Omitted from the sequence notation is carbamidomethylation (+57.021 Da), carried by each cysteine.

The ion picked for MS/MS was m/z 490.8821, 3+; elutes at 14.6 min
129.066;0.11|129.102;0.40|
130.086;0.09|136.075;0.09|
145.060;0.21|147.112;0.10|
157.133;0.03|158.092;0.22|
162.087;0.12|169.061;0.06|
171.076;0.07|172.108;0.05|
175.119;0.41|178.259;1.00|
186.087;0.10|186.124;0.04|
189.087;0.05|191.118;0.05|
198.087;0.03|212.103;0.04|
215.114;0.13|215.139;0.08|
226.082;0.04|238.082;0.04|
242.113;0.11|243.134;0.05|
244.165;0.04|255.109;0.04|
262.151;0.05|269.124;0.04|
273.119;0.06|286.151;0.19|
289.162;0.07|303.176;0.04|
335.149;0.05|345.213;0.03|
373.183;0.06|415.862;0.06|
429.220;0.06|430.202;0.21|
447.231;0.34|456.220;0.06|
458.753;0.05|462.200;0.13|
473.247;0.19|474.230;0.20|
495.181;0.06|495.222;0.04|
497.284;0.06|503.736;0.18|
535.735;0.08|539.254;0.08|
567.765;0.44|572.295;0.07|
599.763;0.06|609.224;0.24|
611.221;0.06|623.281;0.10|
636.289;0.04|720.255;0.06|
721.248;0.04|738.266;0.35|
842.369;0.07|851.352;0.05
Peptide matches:
1. SGQGAFGNM(ox)CRGGR: 90%
Mods: oxidation on M9 | Chemical formula: C56H91N23O20S2 | Theoretical neutral mass: 1469.6252 Da | Bonds covered: 6 of 13 | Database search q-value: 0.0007 | Source protein: Large ribosomal subunit protein uL4 (RPL4, P36578) | Residues: 87-100 | Order taken from the database: S1-G2, G4-A5, G7-R11
Fragment ions:
  175.12 y1
  289.16 y3
  462.20 y8²⁺
  535.74 y9²⁺
  599.76 y11²⁺
  145.06 b2
  273.12 b3
  158.09 y1-NH3
  215.11 y2-NH3
  430.20 y8-CH4SO²⁺
  503.74 y9-CH4SO²⁺
  567.77 y11-CH4SO²⁺
  255.11 b3-H2O

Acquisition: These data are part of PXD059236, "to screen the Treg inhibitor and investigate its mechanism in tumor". Taxonomy: Homo sapiens. The sample: strain: HEK293T expressing RUNX1-Clu-Myc; genotype: overexpression of RUNX1-Clu-Myc; treatment: MG132 then Lanatoside C; dose: MG132 5 µM; time: MG132 1 h, then Lanatoside C 6 h. Digest: trypsin. Fragment spectra were generated by HCD and measured on Orbitrap Fusion Lumos.